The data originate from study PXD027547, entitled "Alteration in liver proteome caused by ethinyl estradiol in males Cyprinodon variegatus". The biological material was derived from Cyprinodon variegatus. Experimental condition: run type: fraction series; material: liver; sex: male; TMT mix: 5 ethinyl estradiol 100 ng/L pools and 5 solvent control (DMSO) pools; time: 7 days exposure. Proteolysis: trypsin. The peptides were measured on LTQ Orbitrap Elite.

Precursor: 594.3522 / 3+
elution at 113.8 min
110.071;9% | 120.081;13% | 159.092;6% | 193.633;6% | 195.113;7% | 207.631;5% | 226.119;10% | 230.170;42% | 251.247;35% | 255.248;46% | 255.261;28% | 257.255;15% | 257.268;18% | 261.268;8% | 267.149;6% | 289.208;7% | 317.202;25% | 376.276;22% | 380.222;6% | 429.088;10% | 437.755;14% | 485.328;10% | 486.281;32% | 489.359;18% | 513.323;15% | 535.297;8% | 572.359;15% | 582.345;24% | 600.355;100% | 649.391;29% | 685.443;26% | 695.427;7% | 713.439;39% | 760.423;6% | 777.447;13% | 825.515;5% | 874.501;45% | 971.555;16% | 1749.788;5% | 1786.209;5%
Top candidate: [+229.1629]-SPVSIPPPQC[+57.0215]LK[+229.1629] (confidence 99%)
Formula: C75[13C]8H139N17[15N]2O21S
Error: +1.4 ppm
Explained intensity: 69%
Measured neutral mass: 1780.035 Da
Residues whose order the peaks leave open: P2-V3
Ion assignments: 376.276 = y1 +K[+229.1629], 489.359 = y2 +L, 649.391 = y3 +C[+57.0215], 777.447 = y4 +Q, 874.501 = y5 +P, 437.755 = y5 2+, 971.555 = y6 +P, 486.281 = y6 2+, 317.202 = b1 +[+229.1629]-S, 513.323 = b3 +PV, 600.355 = b4 +S, 713.439 = b5 +I, 760.423 = y4-NH3, 582.345 = b4-H2O, 695.427 = b5-H2O, 289.208 = a1, 485.328 = a3, 572.359 = a4, 685.443 = a5, 195.113 = internal PP, 226.119 = internal PQ, 230.170 = cleaved tag